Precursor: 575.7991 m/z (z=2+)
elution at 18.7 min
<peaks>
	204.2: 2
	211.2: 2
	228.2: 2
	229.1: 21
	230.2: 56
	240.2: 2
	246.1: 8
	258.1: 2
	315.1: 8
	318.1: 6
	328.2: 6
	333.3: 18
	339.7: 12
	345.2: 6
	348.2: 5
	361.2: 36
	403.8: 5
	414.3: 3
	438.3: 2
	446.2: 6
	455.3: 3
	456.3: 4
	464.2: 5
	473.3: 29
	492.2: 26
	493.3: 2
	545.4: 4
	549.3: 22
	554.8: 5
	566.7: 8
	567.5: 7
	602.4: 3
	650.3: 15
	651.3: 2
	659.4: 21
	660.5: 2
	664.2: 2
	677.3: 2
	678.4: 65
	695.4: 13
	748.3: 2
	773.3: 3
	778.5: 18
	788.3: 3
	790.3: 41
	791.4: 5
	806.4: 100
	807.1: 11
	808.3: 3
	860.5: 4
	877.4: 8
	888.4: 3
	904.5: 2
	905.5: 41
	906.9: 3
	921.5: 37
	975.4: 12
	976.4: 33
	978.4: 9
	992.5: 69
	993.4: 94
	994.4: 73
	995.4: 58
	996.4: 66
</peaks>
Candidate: [+229.1629]-MMGEQVAR
Estimated probability: 0.99
PTMs: a TMT 6/10/11-plex tag on the N-terminus
Calculated mass: 1149.5837 Da
Precursor mass error: -0.1 ppm
Protein: Prostaglandin reductase 1 (Ptgr1, Q91YR9)
Protein positions: 63-70
Species: Mus musculus
Peaks accounted for: 246.1 is y2+, 345.2 is y3+, 473.3 is y4+, 602.4 is y5+, 659.4 is y6+, 790.3 is y7+, 361.2 is b1+, 492.2 is b2+, 549.3 is b3+, 678.4 is b4+, 806.4 is b5+, 905.5 is b6+, 976.4 is b7+, 228.2 is y2-H2O+, 229.1 is y2-NH3+, 328.2 is y3-NH3+, 455.3 is y4-H2O+, 456.3 is y4-NH3+, 773.3 is y7-NH3+, 788.3 is b5-H2O+, 888.4 is b6-NH3+, 333.3 is a1+, 464.2 is a2+, 650.3 is a4+, 566.7 is precursor-H2O++, 493.3 is b2+ M+1, 660.5 is y6+ M+1, 791.4 is y7+ M+1

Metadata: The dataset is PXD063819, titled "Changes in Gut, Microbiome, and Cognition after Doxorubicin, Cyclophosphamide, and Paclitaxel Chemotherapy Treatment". The sample comes from Mus musculus. The protease used was trypsin. Measurements were performed with Orbitrap Eclipse as the instrument. Fragments were measured at unit resolution, so match them within 0.5 m/z.